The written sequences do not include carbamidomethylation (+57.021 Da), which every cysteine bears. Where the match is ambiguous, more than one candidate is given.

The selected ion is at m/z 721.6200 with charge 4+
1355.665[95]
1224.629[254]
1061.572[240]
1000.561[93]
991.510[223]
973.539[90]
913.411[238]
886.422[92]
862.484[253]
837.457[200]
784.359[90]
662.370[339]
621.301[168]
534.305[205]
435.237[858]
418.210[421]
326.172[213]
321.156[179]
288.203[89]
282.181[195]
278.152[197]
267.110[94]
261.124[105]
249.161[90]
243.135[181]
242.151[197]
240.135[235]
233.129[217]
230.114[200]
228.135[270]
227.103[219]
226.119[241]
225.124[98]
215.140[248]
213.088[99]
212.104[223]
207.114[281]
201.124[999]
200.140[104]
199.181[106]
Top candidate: TVVSLTQEQKFEHMYAQSLQVPYR via the M+1 peak 90%
Mods: none | Chemical formula: C129H200N34O39S | Theoretical neutral mass: 2881.4433 Da | Share of listed intensity explained: 64% | Order not shown by the fragments: T1-V2, V3-H13, A16-Q17, S18-L19, P22-R24
Marked peaks: 200.140 -> int QV-CO | 201.124 -> b2 | 212.104 -> int TQ-H2O | 215.140 -> int LT | 228.135 -> int QV | 230.114 -> int TQ | 233.129 -> int PY-CO | 242.151 -> int LQ | 261.124 -> int PY | 267.110 -> int EH | 282.181 -> b3-H2O | 321.156 -> y2-NH3 | 418.210 -> y3-NH3 | 435.237 -> y3 | 534.305 -> y4 | 662.370 -> y5 | 862.484 -> y7 | 1061.572 -> y9 | 1224.629 -> y10 | 1355.665 -> y11

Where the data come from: Sample from Homo sapiens. The study asks whether protein cargo in exosomes stays ubiquitylated, by profiling the proteome and ubiquitylation sites of human urinary exosomes. Exosome proteins were fractionated and analysed as a total proteome. Ubiquitin-remnant peptides were enriched by immunoprecipitation to map ubiquitylation sites and linkage types. Sample details: material: urinary exosomes. The proteins underwent trypsin digestion. The spectra were recorded with HCD fragmentation.